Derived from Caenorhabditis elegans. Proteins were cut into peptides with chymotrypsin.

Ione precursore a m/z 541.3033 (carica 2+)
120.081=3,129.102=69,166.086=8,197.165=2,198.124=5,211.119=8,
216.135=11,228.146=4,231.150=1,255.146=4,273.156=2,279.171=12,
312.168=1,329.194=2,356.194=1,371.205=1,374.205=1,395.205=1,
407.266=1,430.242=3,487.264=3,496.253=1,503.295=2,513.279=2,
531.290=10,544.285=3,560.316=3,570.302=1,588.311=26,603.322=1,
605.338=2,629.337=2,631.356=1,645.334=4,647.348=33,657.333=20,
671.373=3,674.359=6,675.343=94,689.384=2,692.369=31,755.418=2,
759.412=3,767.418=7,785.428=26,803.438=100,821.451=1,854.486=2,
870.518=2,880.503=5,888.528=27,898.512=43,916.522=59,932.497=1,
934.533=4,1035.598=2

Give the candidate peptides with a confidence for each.
1. ARTTTGSKIF, 0.99

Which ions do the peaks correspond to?
y1 +F (166.086), y2 +I (279.171), y3 +K (407.266), b2 +AR (228.146), b3 +T (329.194), b4 +T (430.242), b5 +T (531.290), b6 +G (588.311), b7 +S (675.343), b8 +K (803.438), b9 +I (916.522), b2-NH3 (211.119), b3-NH3 (312.168), b5-H2O (513.279), b6-H2O (570.302), b7-H2O (657.333), b8-H2O (785.428), b9-H2O (898.512), a5 (503.295), a6 (560.316), a7 (647.348), a9 (888.528), internal SK-H2O (198.124), internal SK (216.135), internal GSK-H2O (255.146), internal GSK (273.156), internal TGSK (374.205), Imm-F (120.081)